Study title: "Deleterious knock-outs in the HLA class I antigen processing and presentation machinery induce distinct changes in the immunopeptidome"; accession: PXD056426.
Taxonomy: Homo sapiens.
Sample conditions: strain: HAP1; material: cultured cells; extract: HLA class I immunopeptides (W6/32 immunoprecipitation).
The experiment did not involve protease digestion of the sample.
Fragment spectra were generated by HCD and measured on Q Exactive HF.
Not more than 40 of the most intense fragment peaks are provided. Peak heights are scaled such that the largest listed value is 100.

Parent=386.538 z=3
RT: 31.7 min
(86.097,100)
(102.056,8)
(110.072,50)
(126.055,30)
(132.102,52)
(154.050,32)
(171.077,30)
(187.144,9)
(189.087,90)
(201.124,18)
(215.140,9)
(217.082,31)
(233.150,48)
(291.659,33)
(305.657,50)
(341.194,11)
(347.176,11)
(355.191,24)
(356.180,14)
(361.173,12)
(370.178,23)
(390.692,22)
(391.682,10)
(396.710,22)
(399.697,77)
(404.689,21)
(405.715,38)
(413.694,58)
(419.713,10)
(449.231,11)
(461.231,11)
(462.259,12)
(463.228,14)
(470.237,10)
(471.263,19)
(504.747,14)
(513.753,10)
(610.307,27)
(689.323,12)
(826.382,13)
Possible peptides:
- SESRQTHVTL (confident)
Modified residues: none | Molecular formula: C47H80N16O18 | Intensity explained: 53% | Bond coverage: 5 of 9 | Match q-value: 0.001 | Protein: Kelch-like protein 17 (KLHL17, Q6TDP4) | Taxon: Homo sapiens | Order taken from the database: S1-E2, S3-T6
Ion assignments: 132.102: y(1) | 233.150: y(2) | 471.263: y(8)(2+) | 217.082: b(2) | 689.323: b(6) | 826.382: b(7) | 413.694: b(7)(2+) | 463.228: b(8)(2+) | 513.753: b(9)(2+) | 215.140: y(2)-H2O | 462.259: y(8)-H2O(2+) | 404.689: b(7)-H2O(2+) | 504.747: b(9)-H2O(2+) | 189.087: a(2) | 201.124: VT internal | 86.097: L/I immonium | 102.056: E immonium | 110.072: H immonium